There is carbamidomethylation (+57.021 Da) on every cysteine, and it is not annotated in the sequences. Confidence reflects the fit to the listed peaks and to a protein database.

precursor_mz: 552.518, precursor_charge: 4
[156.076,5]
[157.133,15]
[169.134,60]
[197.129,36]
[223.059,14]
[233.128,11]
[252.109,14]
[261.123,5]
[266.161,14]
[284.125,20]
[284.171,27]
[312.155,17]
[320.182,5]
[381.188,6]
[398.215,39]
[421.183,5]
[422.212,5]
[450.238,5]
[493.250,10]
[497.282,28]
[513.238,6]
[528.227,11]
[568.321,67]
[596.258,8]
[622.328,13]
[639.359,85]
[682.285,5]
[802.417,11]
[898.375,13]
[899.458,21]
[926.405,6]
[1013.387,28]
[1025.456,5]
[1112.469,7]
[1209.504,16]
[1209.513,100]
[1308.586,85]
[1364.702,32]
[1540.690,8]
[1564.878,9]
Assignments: y2+ = 284.17, y3+ = 398.22, y4+ = 497.28, y5+ = 568.32, y6+ = 639.36, y6++ = 320.18, y7+ = 802.42, y8+ = 899.46, y8++ = 450.24, b2+ = 197.13, b9+ = 1025.46, b9++ = 513.24, b12+ = 1308.59, y2-H2O+ = 266.16, y3-NH3+ = 381.19, y6-NH3+ = 622.33, a2+ = 169.13, internal-PY-CO = 233.13, internal-NH = 252.11, internal-PY = 261.12, internal-PAD = 284.13, internal-PVD = 312.16, internal-HPAD = 421.18, internal-AVNH = 422.21, internal-PVDTD = 528.23
Rank 1: VPVDTDFNHPADPYAAVNHK
Assignment confidence: good, 90%
Next best: -
Elemental formula: C99H143N27O31
Intensity explained: 68%
Cleavages seen: 9 of 19
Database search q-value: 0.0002
Protein match: NADH-quinone oxidoreductase subunit D domain-containing protein (BJF96_g2120, A0A2J8F3R4)
Location: 51-70
Protein's organism: Verticillium dahliae
Neutral mass: 2206.043 Da

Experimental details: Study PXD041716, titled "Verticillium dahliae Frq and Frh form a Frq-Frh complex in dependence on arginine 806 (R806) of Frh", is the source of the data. Taxon: Verticillium dahliae JR2. Sample conditions: strain: JR2; material: mycelium; medium: simulated xylem medium; time: 2 days; extract: GFP pull-down eluate. Digestion was done with trypsin. Instrument: Q Exactive HF. Fragment m/z values are singly charged equivalents where a charge could be assigned, and as recorded otherwise.